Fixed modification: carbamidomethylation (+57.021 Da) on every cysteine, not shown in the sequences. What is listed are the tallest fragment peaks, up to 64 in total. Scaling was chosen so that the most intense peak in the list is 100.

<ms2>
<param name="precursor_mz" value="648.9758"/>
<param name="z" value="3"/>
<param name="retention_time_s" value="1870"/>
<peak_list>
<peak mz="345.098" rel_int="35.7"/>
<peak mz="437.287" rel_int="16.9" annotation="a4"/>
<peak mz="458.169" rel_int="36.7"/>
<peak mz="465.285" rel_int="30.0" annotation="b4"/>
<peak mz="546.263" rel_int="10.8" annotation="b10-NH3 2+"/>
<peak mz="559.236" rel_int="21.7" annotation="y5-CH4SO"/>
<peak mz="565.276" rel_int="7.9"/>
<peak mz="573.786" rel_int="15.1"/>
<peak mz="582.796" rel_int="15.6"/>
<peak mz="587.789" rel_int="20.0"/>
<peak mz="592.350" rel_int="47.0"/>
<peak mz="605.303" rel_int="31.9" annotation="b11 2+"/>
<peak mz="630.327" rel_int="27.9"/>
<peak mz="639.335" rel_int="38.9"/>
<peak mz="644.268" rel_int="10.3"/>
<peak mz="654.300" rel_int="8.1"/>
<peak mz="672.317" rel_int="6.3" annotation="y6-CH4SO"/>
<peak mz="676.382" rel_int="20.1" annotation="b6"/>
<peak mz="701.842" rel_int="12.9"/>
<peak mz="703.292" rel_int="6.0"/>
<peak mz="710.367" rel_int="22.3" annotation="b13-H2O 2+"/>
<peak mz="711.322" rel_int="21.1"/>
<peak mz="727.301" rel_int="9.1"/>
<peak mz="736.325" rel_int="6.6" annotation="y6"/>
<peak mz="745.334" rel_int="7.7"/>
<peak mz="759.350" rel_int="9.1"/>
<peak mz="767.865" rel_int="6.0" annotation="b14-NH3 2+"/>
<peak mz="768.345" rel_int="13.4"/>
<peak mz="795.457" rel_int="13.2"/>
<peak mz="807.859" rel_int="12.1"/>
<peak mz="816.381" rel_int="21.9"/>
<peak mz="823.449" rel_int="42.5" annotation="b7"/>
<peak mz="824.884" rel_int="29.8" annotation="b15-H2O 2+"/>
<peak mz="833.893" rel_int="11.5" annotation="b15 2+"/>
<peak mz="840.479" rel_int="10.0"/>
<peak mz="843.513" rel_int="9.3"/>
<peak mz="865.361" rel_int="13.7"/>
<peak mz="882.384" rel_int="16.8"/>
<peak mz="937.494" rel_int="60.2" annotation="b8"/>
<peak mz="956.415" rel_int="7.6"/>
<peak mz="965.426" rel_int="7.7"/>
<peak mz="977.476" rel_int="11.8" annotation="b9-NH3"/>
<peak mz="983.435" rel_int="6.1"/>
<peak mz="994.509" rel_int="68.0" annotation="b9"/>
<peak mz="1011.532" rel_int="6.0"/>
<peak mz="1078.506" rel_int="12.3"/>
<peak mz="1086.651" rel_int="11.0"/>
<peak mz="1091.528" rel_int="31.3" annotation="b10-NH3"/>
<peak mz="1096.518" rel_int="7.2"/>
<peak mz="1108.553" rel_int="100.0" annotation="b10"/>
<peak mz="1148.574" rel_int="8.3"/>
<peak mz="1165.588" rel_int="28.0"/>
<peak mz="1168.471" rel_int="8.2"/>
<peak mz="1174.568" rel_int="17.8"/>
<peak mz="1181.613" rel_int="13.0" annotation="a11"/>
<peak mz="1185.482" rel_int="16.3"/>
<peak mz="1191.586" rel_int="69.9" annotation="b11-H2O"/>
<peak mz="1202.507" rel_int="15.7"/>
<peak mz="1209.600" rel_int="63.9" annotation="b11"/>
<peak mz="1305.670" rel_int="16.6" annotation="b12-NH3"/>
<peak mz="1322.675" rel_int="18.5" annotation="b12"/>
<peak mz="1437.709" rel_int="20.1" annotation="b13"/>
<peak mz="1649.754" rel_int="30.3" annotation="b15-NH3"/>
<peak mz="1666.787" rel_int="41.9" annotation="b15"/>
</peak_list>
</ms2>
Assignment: IITHPNFNGNTLDNDIM(+15.99)
Match confidence: very high
Mods: oxidation on M17; Chemical formula: C83H129N23O29S; Calculated monoisotopic mass: 1943.9047 Da; Mass error: +0.4 ppm; Matched intensity: 58%; Bonds covered: 10 of 16; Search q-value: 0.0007; Source protein: Trypsin (P00761); Protein positions: 78-94; Organism: Sus scrofa; Termini: one end was not made by the enzyme; Order taken from the database: I1-H4, P5-N6, N14-D15, I16-M17

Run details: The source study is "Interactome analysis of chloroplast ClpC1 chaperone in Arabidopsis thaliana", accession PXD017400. Species of origin: Arabidopsis thaliana. Digestion protease: trypsin. The data come from Q Exactive.